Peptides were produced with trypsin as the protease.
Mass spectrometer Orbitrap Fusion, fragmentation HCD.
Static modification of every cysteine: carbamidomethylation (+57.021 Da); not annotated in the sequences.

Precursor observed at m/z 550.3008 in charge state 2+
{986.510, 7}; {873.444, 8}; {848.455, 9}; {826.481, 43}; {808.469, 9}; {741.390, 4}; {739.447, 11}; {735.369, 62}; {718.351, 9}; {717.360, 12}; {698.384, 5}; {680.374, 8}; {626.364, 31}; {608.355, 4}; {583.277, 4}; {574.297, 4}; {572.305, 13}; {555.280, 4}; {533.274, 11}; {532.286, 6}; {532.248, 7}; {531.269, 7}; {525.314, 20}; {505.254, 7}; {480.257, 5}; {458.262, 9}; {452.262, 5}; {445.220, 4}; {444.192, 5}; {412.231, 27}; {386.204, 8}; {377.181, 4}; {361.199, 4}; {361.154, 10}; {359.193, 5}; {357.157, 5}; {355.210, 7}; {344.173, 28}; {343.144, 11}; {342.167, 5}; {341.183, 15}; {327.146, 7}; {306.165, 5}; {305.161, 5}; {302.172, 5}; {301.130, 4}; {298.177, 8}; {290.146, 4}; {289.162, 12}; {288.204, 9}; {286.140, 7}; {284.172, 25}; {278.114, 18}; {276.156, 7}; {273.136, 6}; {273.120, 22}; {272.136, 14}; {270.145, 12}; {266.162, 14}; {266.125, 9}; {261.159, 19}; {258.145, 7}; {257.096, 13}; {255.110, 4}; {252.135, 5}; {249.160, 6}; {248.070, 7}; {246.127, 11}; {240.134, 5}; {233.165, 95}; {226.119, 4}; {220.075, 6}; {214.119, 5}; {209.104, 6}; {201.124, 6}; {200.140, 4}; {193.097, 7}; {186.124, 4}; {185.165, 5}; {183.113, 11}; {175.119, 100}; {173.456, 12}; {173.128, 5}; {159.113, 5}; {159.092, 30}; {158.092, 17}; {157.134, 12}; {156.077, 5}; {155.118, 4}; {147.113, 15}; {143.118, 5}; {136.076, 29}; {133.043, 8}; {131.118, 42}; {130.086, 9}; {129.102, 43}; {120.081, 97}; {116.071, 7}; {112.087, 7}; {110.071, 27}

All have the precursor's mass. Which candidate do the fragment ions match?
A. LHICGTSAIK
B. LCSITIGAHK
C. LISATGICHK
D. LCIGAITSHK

Answer: B
b and y ions with a match: 2 for A, 10 for B, 3 for C and 4 for D.

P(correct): 99%
Matched peaks:
y1: 147.113
y2: 284.172
y3: 355.210
y4: 412.231
y5: 525.314
y6: 626.364
y7: 739.447
y8: 826.481
y9: 986.510
b3: 361.154
y1-H2O: 129.102
y1-NH3: 130.086
y2-H2O: 266.162
y6-H2O: 608.355
y8-H2O: 808.469
b3-H2O: 343.144
a2: 246.127
immonium H: 110.071
immonium C(cam): 133.043